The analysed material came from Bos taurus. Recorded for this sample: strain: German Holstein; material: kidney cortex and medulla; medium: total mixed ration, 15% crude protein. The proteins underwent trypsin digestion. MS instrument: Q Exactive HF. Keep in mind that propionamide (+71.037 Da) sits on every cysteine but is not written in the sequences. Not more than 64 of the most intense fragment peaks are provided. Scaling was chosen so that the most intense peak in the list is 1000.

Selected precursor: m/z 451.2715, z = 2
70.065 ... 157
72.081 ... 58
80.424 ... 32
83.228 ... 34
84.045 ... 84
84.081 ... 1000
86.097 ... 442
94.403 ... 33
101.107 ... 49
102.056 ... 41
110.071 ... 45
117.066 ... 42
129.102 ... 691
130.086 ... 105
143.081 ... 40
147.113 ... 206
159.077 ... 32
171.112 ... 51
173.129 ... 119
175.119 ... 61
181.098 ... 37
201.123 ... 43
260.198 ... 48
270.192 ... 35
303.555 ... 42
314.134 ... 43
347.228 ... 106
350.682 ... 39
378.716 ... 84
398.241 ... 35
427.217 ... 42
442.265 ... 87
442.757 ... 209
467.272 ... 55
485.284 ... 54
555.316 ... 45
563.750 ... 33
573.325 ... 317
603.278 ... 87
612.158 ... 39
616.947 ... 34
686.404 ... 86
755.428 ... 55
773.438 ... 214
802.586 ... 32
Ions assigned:
ion	m/z
y1	147.113
y2	260.198
y3	347.228
y5	573.325
y6	686.404
y7	773.438
b5	555.316
b7	755.428
y1-H2O	129.102
y1-NH3	130.086
y7-NH3++	378.716
a1	101.107
prec-H2O++	442.265
prec-NH3++	442.757
internal SL-CO	173.129
internal SL	201.123
internal PES	314.134
internal SLPE	427.217
immonium P	70.065
immonium E-H2O	84.045
immonium K-NH3	84.081
immonium L/I	86.097
immonium E	102.056
Sequence: KSLPESLK
P(correct): 99%
Competing matches: none
Modifications: none
Elemental formula: C40H72N10O13
Explained intensity: 82%
Neutral mass: 900.528 Da
Residues whose order the peaks leave open: P4-E5